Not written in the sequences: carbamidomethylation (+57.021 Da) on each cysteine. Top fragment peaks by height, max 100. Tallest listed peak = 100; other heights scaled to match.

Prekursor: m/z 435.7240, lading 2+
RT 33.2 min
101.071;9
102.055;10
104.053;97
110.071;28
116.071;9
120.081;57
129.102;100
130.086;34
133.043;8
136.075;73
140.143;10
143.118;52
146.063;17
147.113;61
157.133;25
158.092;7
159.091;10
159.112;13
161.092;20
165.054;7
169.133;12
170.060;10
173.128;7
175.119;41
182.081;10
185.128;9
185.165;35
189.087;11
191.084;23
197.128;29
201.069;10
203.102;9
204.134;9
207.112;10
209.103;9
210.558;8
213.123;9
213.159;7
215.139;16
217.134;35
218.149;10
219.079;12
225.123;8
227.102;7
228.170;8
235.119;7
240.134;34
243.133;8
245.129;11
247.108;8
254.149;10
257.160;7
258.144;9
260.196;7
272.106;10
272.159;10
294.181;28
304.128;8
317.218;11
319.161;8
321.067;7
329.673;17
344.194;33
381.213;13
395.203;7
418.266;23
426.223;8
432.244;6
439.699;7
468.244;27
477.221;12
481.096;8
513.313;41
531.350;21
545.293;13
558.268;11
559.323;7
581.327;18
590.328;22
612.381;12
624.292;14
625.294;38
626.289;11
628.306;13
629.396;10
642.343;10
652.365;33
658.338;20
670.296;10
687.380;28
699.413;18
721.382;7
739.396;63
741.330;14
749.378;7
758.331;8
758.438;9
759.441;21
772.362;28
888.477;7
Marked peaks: 147.113 = y1; 294.181 = y2; 381.213 = y3; 468.244 = y4; 581.327 = y5; 652.365 = y6; 739.396 = y7; 219.079 = b2; 129.102 = y1-H2O; 130.086 = y1-NH3; 721.382 = y7-H2O; 201.069 = b2-H2O; 272.106 = b3-H2O; 191.084 = a2; 254.149 = int SAL-H2O; 272.159 = int SAL; 104.053 = imm(M); 120.081 = imm(F)
Peptide: MSALSSFK (0.99)
Modified residues: none
Calculated mass: 869.4317 Da
Explained intensity: 33%
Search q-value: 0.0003
Order not shown by the fragments: none

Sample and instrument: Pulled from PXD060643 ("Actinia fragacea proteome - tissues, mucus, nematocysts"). Species of origin: Actinia fragacea. Sample conditions: material: nematocysts; extract: SDT buffer protein extract, trypsin digest. Proteins were proteolysed with trypsin. MS used: Q Exactive HF.